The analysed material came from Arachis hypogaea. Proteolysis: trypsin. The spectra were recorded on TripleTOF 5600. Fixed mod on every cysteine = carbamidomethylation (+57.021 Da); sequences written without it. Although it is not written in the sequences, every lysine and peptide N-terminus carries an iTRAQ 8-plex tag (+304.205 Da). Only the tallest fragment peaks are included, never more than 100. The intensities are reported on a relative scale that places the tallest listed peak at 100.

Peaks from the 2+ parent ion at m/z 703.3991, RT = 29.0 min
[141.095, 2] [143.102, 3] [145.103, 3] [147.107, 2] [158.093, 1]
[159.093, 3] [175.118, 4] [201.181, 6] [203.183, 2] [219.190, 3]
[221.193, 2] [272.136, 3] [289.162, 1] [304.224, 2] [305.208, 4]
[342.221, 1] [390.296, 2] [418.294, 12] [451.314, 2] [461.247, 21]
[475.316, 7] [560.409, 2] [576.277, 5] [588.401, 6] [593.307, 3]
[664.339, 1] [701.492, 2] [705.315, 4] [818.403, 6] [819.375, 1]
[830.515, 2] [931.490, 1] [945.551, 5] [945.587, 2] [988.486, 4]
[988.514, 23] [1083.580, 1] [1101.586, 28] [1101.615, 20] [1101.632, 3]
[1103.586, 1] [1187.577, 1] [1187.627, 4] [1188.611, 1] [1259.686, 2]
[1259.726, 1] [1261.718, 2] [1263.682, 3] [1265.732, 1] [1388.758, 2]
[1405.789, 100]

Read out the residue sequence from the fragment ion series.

The precursor sits at m/z 703.3991 with charge 2+, so the neutral mass is 1404.784 Da.

y ladder (C-terminus first), start = water + proton (19.018):
y1 175.118: +156.100 = R
y2 289.162: +114.044 = N
y4 461.247: +172.085 = a gap that fits A + T (order open)
y5 576.277: +115.030 = D
y6 705.315: +129.038 = E
y7 818.403: +113.088 = L/I
y8 931.490: +113.087 = L/I
y9 988.514: +57.024 = G
MH+ exceeds the last y ion by 417.28, corresponding to L/I with the terminal +304.21

Reading the b ions from the N-terminus, with a proton (1.007) as the start:
b1 418.294: +417.287 = L/I with the terminal +304.21
b2 475.316: +57.022 = G
b3 588.401: +113.085 = L/I
b4 701.492: +113.091 = L/I
b5 830.515: +129.023 = E
b6 945.551: +115.036 = D

These steps get as far as LGLLED<172.085>NR, leaving the gaps open. L = Leu or Ile.

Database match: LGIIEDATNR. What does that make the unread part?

The gap of 172.085 is AT, calculated 172.085.
Whole peptide: calculated 1404.788 Da, measured 1404.784.

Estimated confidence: high, 99%
Matched peaks: 158.093 (y1-NH3) | 175.118 (y1) | 272.136 (y2-NH3) | 289.162 (y2) | 390.296 (a1) | 418.294 (b1) | 461.247 (y4) | 475.316 (b2) | 560.409 (a3) | 576.277 (y5) | 588.401 (b3) | 701.492 (b4) | 705.315 (y6) | 818.403 (y7) | 830.515 (b5) | 931.490 (y8) | 945.551 (b6) | 988.514 (y9) | 1405.789 (precursor)